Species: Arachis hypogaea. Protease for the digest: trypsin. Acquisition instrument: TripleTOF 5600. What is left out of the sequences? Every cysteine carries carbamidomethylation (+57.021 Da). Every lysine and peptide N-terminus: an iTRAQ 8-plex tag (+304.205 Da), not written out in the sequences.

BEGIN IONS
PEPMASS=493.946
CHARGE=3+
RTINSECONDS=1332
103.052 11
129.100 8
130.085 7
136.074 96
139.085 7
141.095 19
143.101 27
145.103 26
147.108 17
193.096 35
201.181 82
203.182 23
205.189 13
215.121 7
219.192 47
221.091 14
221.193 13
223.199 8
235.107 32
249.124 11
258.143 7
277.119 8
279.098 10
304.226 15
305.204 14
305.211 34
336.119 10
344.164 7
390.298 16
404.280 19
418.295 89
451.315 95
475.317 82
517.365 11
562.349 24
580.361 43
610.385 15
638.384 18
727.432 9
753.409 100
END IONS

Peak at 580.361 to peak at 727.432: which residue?
For a gap of 147.071, the match is phenylalanine (F), with residue mass 147.068.

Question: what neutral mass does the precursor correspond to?
(m/z − 1.00728) × 3 = 1478.816 Da.

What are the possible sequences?
LGYDFEK
ID confidence: 99%
Lower-ranked matches: none in contention

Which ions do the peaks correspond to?
b4 753.409
immonium Y 136.074
y1 451.315
b1 418.295
b2 475.317
y2 580.361
GY-CO internal 193.096
cleaved tag 305.211
y2-H2O 562.349
b3 638.384
a1 390.298
a3 610.385
GY internal 221.091
FE-CO internal 249.124
GYD internal 336.119
YD internal 279.098
y3 727.432
FE internal 277.119

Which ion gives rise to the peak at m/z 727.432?
m/z 727.432 is assigned as y3, that is, the last 3 residues (FEK), charge 1+.

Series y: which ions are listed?
y1, y2 and y3.

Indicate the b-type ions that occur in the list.
b1, b2, b3 and b4.

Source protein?
Tyrosinase copper-binding domain-containing protein (Ahy_A03g011634, A0A445DRA1), residues 402 to 408; it is shared, with other genes numbering 1.